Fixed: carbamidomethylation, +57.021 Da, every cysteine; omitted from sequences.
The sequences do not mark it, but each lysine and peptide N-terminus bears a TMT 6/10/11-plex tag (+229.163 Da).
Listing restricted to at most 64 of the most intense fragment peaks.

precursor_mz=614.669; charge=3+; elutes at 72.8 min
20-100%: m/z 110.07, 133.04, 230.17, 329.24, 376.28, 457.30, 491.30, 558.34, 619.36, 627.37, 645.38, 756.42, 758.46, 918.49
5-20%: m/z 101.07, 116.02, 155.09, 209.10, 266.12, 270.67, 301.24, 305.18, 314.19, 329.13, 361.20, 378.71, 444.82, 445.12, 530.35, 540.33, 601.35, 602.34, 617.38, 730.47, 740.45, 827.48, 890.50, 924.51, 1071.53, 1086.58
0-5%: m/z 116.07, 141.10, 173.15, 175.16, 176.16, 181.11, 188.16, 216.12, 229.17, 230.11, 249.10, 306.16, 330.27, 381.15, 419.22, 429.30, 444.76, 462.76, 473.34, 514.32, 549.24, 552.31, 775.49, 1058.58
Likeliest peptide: VQTSLCPAHQDK
ID confidence: confident, 99%
Lower-ranked matches: none found
Elemental formula: C73[13C]8H134N20[15N]2O24S
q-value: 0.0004
From protein: Semenogelin-1 (SEMG1, P04279)
Taxon: Homo sapiens
Measured neutral mass: 1840.985 Da
Residues whose order the peaks leave open: P7-A8
Ion assignments: immonium Q at 101.07, immonium H at 110.07, immonium C(cam) at 133.04, internal AH-CO at 181.11, internal AH at 209.10, internal QT at 230.11, cleaved tag at 230.17, internal HQ at 266.12, a1 at 301.24, internal PAH at 306.16, internal CPA at 329.13, b1 at 329.24, y1 at 376.28, y4 2+ at 378.71, internal HQD at 381.15, a2 at 429.30, b2 at 457.30, y6 2+ at 462.76, y2 at 491.30, a3 at 530.35, b3-H2O at 540.33, internal PAHQD at 549.24, b3 at 558.34, y3-H2O at 601.35, y3-NH3 at 602.34, a4 at 617.38, y3 at 619.36, b4-H2O at 627.37, b4 at 645.38, a5 at 730.47, b5-H2O at 740.45, y4 at 756.42, b5 at 758.46, a6 at 890.50, b6 at 918.49, y6 at 924.51, a8 at 1058.58, b8 at 1086.58

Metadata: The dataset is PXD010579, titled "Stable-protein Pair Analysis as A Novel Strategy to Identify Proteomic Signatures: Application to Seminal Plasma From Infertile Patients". The sample is from Homo sapiens. Sample details: material: seminal plasma. Protease: trypsin. Spectra were recorded on LTQ Orbitrap Velos using HCD fragmentation.